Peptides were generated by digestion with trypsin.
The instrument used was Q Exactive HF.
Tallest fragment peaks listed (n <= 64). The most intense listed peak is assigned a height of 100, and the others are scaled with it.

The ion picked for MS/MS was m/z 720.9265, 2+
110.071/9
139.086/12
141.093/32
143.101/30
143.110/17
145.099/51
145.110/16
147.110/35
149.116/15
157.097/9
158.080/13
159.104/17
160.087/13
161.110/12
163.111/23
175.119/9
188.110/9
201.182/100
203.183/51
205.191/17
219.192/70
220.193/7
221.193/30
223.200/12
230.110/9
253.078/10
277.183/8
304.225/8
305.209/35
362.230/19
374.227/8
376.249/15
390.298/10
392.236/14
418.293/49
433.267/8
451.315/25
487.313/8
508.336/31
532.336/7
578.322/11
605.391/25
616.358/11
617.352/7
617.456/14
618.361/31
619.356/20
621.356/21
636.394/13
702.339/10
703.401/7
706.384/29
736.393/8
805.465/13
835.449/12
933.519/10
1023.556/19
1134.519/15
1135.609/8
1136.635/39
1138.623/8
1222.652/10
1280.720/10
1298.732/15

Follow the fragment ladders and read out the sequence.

With m/z 720.9265 and charge 2+, the precursor has a neutral mass of 1439.838 Da.

We read the y series from the C-terminus, starting from water plus a proton (19.018):
y1 451.315: +432.297 = K(+304.21)
y2 508.336: +57.021 = G
y3 636.394: +128.058 = Q
y 1023.556: +387.162 = a gap that this step does not resolve
MH+ exceeds the last y ion by 417.29, corresponding to L/I with the terminal +304.21

b ladder as read from the N-terminus, with a proton (1.007) as the base:
b1 418.293: +417.286 = L/I with the terminal +304.21
b2 578.322: +160.029 = C(+57.02)
b3 706.384: +128.062 = Q
b4 805.465: +99.081 = V
b5 933.519: +128.054 = Q
The whole peptide (MH+ - H2O) lies 489.32 above the last b ion, matching a gap (could be G + K(+304.21), in either order)

So the match is [+304.2054]-IC[+57.0215]QVQGK[+304.2054], and its mass works out to 1439.838 Da. These steps cannot tell L from I.

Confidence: near certain
Matched peaks:
y1 451.315
y2 508.336
y3 636.394
y6 1023.556
b1 418.293
b2 578.322
b3 706.384
b4 805.465
b5 933.519
y3-17 619.356
a1 390.298
intact tag 305.209